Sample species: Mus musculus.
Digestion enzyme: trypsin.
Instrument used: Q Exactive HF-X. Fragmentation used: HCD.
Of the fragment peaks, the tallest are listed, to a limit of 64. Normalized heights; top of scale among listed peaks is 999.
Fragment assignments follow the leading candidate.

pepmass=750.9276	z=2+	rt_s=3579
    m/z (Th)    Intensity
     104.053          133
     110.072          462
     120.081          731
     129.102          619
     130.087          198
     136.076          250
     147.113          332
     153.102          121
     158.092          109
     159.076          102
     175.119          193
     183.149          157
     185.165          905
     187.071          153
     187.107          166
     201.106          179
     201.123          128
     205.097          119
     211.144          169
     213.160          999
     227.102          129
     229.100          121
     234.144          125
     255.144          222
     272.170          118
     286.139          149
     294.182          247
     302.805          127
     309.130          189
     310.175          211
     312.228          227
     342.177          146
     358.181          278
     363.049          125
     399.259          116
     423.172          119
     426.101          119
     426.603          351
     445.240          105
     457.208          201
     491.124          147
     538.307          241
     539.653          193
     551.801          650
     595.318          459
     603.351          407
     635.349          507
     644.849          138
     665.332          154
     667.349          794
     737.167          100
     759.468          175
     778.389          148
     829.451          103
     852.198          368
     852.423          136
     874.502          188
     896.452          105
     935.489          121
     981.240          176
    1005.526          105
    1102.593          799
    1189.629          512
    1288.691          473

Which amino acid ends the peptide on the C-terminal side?
The residue is lysine (K).

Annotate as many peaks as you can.
147.113,y1
759.468,y6
874.502,y7
1005.526,y8
1102.593,y9
551.801,y9^2
1189.629,y10
595.318,y10^2
1288.691,y11
644.849,y11^2
213.160,b2
312.228,b3
399.259,b4
129.102,y1-H2O
130.087,y1-NH3
185.165,a2
104.053,M immonium

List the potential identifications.
VIVSPMDLETIRK - high

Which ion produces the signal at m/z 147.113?
The peak at m/z 147.113 is the ion y1, which here means the last residue (K), charge 1+.

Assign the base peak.
Identity of m/z 213.160: b2 - the first 2 residues (VI), charge 1+.

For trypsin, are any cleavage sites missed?
1 skipped, after R12.